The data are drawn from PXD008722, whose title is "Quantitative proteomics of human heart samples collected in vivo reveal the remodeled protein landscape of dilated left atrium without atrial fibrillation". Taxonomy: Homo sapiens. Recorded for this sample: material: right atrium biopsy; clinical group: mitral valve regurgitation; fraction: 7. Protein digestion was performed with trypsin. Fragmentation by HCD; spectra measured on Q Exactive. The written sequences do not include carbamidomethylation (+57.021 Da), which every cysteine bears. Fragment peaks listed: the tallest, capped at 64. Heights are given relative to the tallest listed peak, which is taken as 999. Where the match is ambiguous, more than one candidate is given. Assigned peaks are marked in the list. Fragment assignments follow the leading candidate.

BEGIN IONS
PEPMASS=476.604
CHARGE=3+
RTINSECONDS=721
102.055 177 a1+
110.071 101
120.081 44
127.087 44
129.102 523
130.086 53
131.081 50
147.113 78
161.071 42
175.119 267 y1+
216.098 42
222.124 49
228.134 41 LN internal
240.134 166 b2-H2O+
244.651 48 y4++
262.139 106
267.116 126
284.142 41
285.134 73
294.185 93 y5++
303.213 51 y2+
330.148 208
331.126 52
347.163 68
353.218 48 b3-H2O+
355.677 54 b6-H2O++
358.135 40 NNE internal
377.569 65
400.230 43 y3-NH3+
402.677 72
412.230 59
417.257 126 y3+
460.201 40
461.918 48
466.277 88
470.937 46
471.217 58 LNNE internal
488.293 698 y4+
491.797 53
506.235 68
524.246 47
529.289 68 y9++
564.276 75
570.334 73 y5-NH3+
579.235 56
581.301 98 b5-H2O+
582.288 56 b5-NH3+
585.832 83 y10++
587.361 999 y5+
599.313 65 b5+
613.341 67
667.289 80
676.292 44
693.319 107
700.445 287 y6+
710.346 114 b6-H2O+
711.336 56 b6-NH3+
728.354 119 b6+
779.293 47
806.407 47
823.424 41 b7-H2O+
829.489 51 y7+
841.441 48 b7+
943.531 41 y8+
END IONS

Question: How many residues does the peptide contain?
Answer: Residue count: 12.

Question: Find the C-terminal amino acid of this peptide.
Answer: Arginine, written R.

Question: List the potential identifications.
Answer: EKLNNEIVANKR
Confidence in the match: almost certain
Not ruled out: none in contention